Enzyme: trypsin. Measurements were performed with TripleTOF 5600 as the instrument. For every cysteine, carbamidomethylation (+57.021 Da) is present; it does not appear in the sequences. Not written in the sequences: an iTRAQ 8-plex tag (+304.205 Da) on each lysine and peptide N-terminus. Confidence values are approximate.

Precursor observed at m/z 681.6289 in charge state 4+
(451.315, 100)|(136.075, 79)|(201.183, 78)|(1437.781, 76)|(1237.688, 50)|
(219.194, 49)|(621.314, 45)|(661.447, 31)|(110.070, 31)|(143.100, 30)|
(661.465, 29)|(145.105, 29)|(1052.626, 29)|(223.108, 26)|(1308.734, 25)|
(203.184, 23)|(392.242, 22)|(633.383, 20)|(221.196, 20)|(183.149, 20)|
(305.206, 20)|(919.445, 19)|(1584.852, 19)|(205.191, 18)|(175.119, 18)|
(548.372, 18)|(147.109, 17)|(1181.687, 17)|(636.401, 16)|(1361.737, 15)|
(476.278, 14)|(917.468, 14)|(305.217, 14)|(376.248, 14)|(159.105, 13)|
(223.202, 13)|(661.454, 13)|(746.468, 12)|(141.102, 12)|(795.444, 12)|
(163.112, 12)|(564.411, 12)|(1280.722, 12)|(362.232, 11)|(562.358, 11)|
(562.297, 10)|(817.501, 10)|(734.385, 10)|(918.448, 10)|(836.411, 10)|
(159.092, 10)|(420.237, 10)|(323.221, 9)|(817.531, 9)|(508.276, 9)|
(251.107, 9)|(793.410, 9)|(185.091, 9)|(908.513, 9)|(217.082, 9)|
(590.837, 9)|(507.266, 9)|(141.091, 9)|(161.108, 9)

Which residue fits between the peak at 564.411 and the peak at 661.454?
The residue matching the gap of 97.043 is proline (P), residue mass 97.053.

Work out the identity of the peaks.
y1 (451.315) | y2 (564.411) | y3 (661.454) | b4 (1052.626) | b5++ (590.837) | b6 (1237.688) | b7 (1308.734) | b8 (1437.781) | b9 (1584.852) | Y immonium (136.075)

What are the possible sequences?
KAEDQGAEFISYDPIK [high]

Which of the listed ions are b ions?
b4, b5, b6, b7, b8 and b9.

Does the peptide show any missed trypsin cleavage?
The chain stayed uncut after K1, which makes 1.

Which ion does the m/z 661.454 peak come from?
For m/z 661.454, the assignment is y3: the last 3 residues (PIK), charge 1+.

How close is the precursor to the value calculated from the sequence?
Theory gives m/z 681.6309; the error is then -3.0 ppm.